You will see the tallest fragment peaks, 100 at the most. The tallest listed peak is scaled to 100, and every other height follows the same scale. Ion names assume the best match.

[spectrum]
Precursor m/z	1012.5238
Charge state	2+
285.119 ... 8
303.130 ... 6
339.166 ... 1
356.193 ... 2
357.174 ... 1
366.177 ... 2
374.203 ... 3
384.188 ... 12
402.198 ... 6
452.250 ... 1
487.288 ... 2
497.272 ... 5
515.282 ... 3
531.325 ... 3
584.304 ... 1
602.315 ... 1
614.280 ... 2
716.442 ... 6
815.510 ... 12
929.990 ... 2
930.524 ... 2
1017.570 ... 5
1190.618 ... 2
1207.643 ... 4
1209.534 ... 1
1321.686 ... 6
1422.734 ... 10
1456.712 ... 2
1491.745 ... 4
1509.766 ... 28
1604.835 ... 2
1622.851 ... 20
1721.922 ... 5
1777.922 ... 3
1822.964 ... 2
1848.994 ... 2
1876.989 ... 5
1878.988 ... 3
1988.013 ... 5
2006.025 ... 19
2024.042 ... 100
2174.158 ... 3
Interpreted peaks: y4 = 531.325; y6 +GK = 716.442; y7 +V = 815.510; y9 +SD = 1017.570; y10 +W[+3.9949] = 1207.643; y11 +N = 1321.686; y12 +T = 1422.734; y13 +S = 1509.766; y14 +L = 1622.851; y15 +V = 1721.922; y16 +T = 1822.964; b4 = 303.130; b5 +V = 402.198; b6 +L = 515.282; b7 +S = 602.315; b12 = 1209.534; b17 = 1777.922; b18 +V = 1876.989; y10-NH3 = 1190.618; y13-H2O = 1491.745; y14-H2O = 1604.835; b4-H2O = 285.119; b5-H2O = 384.188; b6-H2O = 497.272; b7-H2O = 584.304; b18-H2O^2 = 929.990; a5 = 374.203; a6 = 487.288; a18 = 1848.994; p = 2024.042
Proposed peptide: SGGTVLSTNW[+3.9949]SDVGKRKVE
Confidence: good
Mods: oxidation to kynurenine on W10
Elemental formula: C85H142N26O31
Bonds covered: 13 of 18
Precursor neutral mass: 2023.033 Da
Residues whose order the peaks leave open: S1-G3, S11-D12, G14-K15, R16-K17

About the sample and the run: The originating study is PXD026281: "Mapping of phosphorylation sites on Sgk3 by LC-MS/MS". The sample comes from Homo sapiens. Conditions of this sample: strain: HEK 293T cells (expression host); material: purified recombinant Sgk3 protein; extract: GluC digest. Enzyme used for proteolysis: Glu-C. Instrument: Q Exactive. Where isotope peaks gave a fragment's charge, it was converted to its singly charged m/z.